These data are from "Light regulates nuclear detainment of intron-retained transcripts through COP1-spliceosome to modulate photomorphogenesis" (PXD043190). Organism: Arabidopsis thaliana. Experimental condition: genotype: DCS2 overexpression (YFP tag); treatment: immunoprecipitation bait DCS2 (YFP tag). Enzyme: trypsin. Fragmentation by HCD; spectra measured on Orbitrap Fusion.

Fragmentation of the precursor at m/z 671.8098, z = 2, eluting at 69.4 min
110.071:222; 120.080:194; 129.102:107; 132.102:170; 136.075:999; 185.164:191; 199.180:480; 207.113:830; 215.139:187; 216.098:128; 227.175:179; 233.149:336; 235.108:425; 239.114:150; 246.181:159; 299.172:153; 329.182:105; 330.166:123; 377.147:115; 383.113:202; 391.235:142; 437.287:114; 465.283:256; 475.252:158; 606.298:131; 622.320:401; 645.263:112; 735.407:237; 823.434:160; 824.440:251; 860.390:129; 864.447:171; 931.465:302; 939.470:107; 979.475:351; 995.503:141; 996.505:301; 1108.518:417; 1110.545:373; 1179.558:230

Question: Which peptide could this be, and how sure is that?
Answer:
1. YAEDEIFNDVK (0.99)

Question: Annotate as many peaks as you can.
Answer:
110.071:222 unknown; 120.080:194 imm F; 129.102:107 y1-H2O; 132.102:170 unknown; 136.075:999 imm Y; 185.164:191 unknown; 199.180:480 unknown; 207.113:830 a2; 215.139:187 unknown; 216.098:128 unknown; 227.175:179 unknown; 233.149:336 unknown; 235.108:425 b2; 239.114:150 unknown; 246.181:159 y2; 299.172:153 unknown; 329.182:105 unknown; 330.166:123 unknown; 377.147:115 internal-FND; 383.113:202 unknown; 391.235:142 unknown; 437.287:114 unknown; 465.283:256 unknown; 475.252:158 y4; 606.298:131 unknown; 622.320:401 y5; 645.263:112 unknown; 735.407:237 y6; 823.434:160 unknown; 824.440:251 unknown; 860.390:129 unknown; 864.447:171 y7; 931.465:302 unknown; 939.470:107 unknown; 979.475:351 y8; 995.503:141 unknown; 996.505:301 unknown; 1108.518:417 y9; 1110.545:373 unknown; 1179.558:230 y10

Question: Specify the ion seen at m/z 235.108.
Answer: m/z 235.108 = b2; the first 2 residues (YA), charge 1+.

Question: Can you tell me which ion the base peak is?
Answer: The signal at m/z 136.075 corresponds to imm Y, namely the immonium ion of tyrosine.

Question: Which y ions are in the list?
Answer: y2, y4, y5, y6, y7, y8, y9 and y10.

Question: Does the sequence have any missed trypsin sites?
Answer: There are none.